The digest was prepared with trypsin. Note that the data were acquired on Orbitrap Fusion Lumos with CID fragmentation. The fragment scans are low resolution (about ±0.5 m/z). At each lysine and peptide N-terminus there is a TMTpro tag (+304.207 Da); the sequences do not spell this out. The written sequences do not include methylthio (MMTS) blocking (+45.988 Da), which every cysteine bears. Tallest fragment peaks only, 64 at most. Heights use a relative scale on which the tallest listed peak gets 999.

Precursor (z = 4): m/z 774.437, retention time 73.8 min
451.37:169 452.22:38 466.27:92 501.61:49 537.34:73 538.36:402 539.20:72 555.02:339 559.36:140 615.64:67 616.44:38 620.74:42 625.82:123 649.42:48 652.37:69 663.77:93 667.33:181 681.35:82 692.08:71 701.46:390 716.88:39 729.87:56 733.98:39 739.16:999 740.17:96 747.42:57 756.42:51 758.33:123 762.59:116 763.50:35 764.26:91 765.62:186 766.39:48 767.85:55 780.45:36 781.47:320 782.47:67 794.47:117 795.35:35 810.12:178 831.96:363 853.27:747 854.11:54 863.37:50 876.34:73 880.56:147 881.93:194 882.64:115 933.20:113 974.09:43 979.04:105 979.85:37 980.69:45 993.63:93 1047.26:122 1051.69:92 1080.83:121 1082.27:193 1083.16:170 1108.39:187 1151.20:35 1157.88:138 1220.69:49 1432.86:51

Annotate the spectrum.
y1 +K	451.37
y2 +S	538.36
y3 +E	667.33
y4 +N	781.47
y5 +V	880.56
y6 +L	993.63
y8 +NI	1220.69
y10 +PD	1432.86
y10++	716.88
y11++ +K	933.20
y13++ +DI	1047.26
y15++ +HA	1151.20
b3 +CNI	681.35
b4 +L	794.47
b5++ +H	466.27
b7++ +AD	559.36
b9++ +IK	831.96
b9+++	555.02
b11+++ +PD	625.82
b12+++ +N	663.77
b13++ +I	1051.69
b13+++	701.46
b14++ +L	1108.39
b14+++	739.16
b15++ +V	1157.88
b16+++ +N	810.12
b17+++ +E	853.27
y3-H2O	649.42
y12-H2O++	980.69
y1 isotope	452.22
y2 isotope	539.20
y4 isotope	782.47
b4 isotope	795.35

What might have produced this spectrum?
1. CNILHADIKPDNILVNESK (secure)

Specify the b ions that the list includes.
b3, b4, b5, b7, b9, b11, b12, b13, b14, b15, b16 and b17.